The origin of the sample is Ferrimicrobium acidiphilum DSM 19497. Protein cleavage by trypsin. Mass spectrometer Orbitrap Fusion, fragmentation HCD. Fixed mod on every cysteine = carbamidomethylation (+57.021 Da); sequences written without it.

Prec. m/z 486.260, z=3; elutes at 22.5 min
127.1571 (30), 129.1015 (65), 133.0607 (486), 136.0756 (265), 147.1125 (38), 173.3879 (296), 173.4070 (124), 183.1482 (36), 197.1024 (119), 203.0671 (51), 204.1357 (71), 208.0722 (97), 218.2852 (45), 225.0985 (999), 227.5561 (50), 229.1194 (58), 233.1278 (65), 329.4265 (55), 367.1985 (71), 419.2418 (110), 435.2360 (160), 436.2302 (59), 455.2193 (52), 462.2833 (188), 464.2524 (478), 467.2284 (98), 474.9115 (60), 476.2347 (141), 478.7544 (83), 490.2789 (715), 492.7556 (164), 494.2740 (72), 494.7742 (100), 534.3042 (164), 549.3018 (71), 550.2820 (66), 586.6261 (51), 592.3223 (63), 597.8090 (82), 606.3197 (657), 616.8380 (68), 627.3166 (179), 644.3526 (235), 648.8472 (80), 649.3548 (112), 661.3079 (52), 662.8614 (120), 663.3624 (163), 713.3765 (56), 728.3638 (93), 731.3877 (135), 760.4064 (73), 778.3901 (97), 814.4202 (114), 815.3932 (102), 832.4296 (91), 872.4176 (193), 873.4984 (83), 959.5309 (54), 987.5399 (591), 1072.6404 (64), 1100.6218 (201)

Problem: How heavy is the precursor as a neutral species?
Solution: 1455.758 Da. Working: subtract the proton mass 1.00728 from the m/z, then multiply by 3.

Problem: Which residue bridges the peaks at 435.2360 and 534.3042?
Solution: gap=99.0682; residue=valine (V); residue mass=99.0684

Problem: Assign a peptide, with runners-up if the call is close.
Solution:
- SHPIVQGQHININ (high)

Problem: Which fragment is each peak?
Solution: y1+ 133.0607, a2+ 197.1024, b2+ 225.0985, y2-NH3+ 229.1194, b4+ 435.2360, int GQHI 436.2302, b9++ 492.7556, b5+ 534.3042, b10++ 549.3018, b11-NH3++ 597.8090, b11++ 606.3197, y11++ 616.8380, b6-H2O+ 644.3526, b12++ 662.8614, b12++ M+1 663.3624, y7-NH3+ 778.3901